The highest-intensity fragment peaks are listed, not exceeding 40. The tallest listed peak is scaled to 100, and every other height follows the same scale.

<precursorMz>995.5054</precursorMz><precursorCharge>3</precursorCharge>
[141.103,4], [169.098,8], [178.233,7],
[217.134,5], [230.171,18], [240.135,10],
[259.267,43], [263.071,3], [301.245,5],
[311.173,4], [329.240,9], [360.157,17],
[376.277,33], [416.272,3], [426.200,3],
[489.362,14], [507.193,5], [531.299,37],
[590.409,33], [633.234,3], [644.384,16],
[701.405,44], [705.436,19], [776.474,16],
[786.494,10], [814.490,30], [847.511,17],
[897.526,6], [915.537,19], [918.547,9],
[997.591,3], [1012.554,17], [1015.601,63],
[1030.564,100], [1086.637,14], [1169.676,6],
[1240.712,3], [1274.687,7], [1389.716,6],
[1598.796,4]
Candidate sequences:
1. [TMT6plex]-VSDLGITDPFDM[Oxidation]GSAM[Oxidation]APAAADTIK[TMT6plex] (confidence 0.99)
Calculated mass: 2983.4924 Da
Bond coverage: 19 of 24
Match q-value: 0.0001
Species: Bacillus subtilis
Observed mass: 2983.494 Da
Order not fixed by the main ion series: P9-F10, M12-M16
Ion assignments: 1030.564 = b8 | 1015.601 = y8 | 701.405 = b5 | 531.299 = b3 | 376.277 = y1 | 590.409 = y3 | 814.490 = b6 | 915.537 = b7 | 705.436 = y4 | 230.171 = whole tag | 847.511 = y6 | 360.157 = internal-DPF | 1012.554 = b8-H2O | 644.384 = b4 | 776.474 = y5 | 489.362 = y2 | 1086.637 = y9 | 786.494 = a6 | 240.135 = internal-APA | 329.240 = b1 | 918.547 = y7 | 169.098 = internal-AP | 1274.687 = b10 | 1389.716 = b11 | 897.526 = b7-H2O | 1169.676 = y10-CH4SO | 301.245 = a1 | 507.193 = internal-PFDM[Oxidation] | 141.103 = internal-AP-CO | 311.173 = internal-APAA | 416.272 = b2 | 997.591 = y8-H2O | 263.071 = internal-DM[Oxidation] | 426.200 = internal-PAAAD | 1240.712 = y11-CH4SO

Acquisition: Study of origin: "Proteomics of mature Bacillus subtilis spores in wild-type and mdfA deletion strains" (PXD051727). The sample is from Bacillus subtilis PY79. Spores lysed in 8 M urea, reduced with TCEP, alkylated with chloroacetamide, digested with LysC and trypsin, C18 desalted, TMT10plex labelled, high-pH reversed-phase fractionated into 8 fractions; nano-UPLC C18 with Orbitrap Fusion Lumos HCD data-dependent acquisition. Conditions of this sample: strain: PY79; material: mature spores; extract: high pH reversed-phase peptide fraction; fraction: 3. Protease: trypsin.